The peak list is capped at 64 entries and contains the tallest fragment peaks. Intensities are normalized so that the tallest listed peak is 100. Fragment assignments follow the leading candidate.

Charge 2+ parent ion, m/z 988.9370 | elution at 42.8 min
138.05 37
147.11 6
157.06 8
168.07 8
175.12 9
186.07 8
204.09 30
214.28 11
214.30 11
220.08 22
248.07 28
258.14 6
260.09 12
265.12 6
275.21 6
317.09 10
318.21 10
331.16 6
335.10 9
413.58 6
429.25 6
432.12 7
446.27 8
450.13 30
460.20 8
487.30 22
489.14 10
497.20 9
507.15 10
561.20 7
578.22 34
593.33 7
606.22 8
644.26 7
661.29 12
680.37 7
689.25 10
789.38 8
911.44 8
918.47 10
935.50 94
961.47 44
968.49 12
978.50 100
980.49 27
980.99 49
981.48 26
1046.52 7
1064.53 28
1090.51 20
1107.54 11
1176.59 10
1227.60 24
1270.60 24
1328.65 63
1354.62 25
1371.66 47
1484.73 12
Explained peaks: y8 at 978.50, y11 at 1371.66, y8-NH3 at 961.47, a6 at 578.22, b4 at 450.13, b2 at 248.07, y11-NH3 at 1354.62, y10 at 1270.60, a2 at 220.08, y9-NH3 at 1090.51, int(SDG) at 260.09, int(PNSSFQ) at 661.29, y9 at 1107.54, b3-H2O at 317.09, b5 at 507.15, b5-H2O at 489.14, b7-H2O at 689.25, y2 at 318.21, b3 at 335.10, b6 at 606.22, y3 at 446.27, y4 at 593.33, b4-H2O at 432.12, y5 at 680.37, int(GVT) at 258.14, int(TY) at 265.12, y3-NH3 at 429.25, y1 at 147.11
Top hit: C[Carbamidomethyl]SSDGVTYEPNSSFQK[Carbamyl]K
Match confidence: 0.90
Competing matches: none close
Mods: carbamidomethylation on C1 and carbamylation on K16; Elemental formula: C82H125N23O32S; Explained intensity: 48%; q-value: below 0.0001; Measured neutral mass: 1975.859 Da

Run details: Source organism: Dreissena polymorpha. Digestion was done with trypsin. MS/MS acquired on Q Exactive HF.